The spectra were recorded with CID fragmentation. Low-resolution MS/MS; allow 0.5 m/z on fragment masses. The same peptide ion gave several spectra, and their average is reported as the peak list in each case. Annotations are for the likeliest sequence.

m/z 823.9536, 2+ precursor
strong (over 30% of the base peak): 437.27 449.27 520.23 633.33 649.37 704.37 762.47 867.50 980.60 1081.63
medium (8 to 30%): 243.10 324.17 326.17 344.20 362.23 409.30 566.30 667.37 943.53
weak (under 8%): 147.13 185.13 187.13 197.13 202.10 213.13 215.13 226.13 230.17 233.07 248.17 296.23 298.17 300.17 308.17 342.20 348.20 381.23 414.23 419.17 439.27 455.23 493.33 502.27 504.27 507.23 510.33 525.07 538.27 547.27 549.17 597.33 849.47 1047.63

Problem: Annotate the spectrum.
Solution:
y1	147.13
a2	197.13
y2	248.17
a3	296.23
b3	324.17
y3-H2O	344.20
y3	362.23
a4	409.30
b4-H2O	419.17
b4	437.27
y4	449.27
y5-H2O	502.27
y5	520.23
a5	538.27
b5-NH3	549.17
b5	566.30
y6	633.33
b6-H2O	649.37
b6	667.37
y7	704.37
b7-H2O	762.47
y8-H2O	849.47
y8	867.50
b8	943.53
y9	980.60
y10	1081.63

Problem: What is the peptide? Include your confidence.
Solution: Q(pyro)LVLETLYALASNTK (confidence 0.99)

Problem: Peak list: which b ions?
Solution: b3, b4, b5, b6 and b8.

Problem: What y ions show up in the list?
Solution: y1, y2, y3, y4, y5, y6, y7, y8, y9 and y10.

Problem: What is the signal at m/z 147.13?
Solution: Assignment for m/z 147.13: y1, i.e. the last residue (K), charge 1+.